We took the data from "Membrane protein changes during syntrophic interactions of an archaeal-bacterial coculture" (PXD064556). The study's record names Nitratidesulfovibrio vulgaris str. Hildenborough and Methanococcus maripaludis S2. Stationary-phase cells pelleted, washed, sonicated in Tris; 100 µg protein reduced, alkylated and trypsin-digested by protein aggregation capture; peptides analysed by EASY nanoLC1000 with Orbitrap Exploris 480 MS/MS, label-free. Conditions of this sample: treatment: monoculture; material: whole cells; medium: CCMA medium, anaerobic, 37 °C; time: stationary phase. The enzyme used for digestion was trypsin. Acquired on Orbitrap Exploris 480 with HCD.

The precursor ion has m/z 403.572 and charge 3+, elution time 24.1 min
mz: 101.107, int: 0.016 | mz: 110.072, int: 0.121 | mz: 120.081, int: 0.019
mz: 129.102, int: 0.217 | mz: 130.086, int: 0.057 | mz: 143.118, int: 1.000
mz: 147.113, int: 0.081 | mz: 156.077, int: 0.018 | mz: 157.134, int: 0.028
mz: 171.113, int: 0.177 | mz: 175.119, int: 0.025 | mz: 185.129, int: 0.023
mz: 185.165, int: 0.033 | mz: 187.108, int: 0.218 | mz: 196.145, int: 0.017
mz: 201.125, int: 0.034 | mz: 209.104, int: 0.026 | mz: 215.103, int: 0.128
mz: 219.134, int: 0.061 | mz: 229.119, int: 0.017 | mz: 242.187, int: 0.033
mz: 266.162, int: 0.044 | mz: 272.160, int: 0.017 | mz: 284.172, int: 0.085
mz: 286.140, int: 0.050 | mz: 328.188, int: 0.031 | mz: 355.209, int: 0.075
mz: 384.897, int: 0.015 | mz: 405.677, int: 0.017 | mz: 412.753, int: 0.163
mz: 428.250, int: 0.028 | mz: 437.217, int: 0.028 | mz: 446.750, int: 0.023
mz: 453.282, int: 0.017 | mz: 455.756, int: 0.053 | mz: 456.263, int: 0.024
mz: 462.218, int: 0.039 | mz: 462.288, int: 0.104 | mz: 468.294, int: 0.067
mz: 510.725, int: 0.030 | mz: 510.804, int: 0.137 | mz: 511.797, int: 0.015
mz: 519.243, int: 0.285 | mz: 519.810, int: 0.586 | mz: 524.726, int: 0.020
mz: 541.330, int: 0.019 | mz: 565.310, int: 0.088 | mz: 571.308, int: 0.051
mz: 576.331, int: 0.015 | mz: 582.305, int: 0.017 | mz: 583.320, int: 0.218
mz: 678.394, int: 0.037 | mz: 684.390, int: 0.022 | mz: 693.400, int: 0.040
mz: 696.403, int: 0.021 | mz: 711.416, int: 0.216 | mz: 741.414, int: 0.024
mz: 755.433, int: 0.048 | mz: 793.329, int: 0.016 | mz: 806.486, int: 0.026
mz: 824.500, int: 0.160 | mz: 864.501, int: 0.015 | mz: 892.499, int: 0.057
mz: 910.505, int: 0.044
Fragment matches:
- 101.107: immonium K
- 110.072: immonium H
- 129.102: y1-H2O
- 130.086: y1-NH3
- 143.118: a2
- 147.113: y1
- 157.134: internal IA-CO
- 171.113: b2
- 185.129: internal IA
- 187.108: internal DV-CO
- 201.125: internal LD-CO
- 209.104: internal AH
- 215.103: internal DV
- 229.119: internal LD
- 242.187: internal LK
- 266.162: y2-H2O
- 284.172: y2
- 286.140: b3
- 328.188: internal LDV
- 355.209: y3
- 412.753: y7(2+)
- 428.250: internal KDIA
- 437.217: internal DIAH
- 453.282: y8-H2O(2+)
- 462.288: y8(2+)
- 468.294: y4
- 565.310: y5-H2O
- 583.320: y5
- 693.400: y6-H2O
- 711.416: y6
- 741.414: b7
- 806.486: y7-H2O
- 824.500: y7
Rank 1: GLDVLKDIAHK - confident
Chemical formula: C54H93N15O16 | Theoretical neutral mass: 1207.6925 Da | Intensity explained: 67% | Backbone bonds with an ion: 9 of 10